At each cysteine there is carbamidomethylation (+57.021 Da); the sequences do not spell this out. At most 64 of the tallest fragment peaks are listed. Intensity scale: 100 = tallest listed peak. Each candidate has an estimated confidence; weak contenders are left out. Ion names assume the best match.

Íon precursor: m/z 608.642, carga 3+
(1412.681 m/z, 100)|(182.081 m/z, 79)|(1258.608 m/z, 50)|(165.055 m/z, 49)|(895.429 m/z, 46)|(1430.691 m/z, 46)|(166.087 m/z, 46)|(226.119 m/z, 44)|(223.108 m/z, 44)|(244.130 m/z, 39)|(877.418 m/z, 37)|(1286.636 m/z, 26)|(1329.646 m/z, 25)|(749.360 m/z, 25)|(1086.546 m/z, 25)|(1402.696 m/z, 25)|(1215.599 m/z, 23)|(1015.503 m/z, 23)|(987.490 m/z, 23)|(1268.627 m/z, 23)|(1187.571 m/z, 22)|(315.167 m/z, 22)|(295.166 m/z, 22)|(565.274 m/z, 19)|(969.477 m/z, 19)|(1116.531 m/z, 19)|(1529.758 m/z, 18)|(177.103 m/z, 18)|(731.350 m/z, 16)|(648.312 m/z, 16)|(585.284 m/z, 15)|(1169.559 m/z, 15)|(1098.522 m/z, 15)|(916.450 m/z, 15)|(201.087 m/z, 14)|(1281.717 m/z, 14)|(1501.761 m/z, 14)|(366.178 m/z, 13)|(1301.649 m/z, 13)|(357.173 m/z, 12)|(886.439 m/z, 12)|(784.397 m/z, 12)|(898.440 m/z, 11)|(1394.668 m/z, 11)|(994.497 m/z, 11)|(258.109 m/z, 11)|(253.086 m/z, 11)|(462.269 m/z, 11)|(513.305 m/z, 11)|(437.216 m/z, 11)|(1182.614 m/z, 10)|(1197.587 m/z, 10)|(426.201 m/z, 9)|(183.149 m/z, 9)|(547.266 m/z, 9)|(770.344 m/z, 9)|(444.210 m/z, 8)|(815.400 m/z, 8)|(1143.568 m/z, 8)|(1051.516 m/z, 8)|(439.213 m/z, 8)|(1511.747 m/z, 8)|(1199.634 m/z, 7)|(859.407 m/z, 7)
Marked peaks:
- y1, 182.081
- y2, 295.166
- b3, 244.130
- b4, 315.167
- b5, 444.210
- b12, 1143.568
- b13, 1258.608
- b14, 1329.646
- b15, 1430.691
- b16, 1529.758
- b3-H2O, 226.119
- b5-H2O, 426.201
- b15-H2O, 1412.681
- b16-H2O, 1511.747
- a14, 1301.649
- a15, 1402.696
- a16, 1501.761
- internal ADA, 258.109
Best match: GSVAEAKDRTGADATVIY [99%]
Mods: none | Chemical formula: C77H126N22O29 | Calculated monoisotopic mass: 1822.9061 Da | Share of listed intensity explained: 40% | Backbone bonds with an ion: 9 of 17 | Species: Caenorhabditis elegans | Neutral mass: 1822.904 Da | Order not fixed by the main ion series: G1-V3, A6-A12

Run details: The sample originates from Caenorhabditis elegans. Sample details: strain: syp-4::ha(ie29); gfp::cosa-1(meIs8); genotype: HA-tagged SYP-4, GFP-tagged COSA-1; material: meiotic nuclei from germline; time: young adult (48 hours after L1); medium: peptone-enriched nematode growth medium with E. coli OP50; treatment: bait: anti-HA antibody (SYP-4::HA); extract: anti-HA immunoprecipitation, in-gel digestion. The proteins were cleaved with chymotrypsin.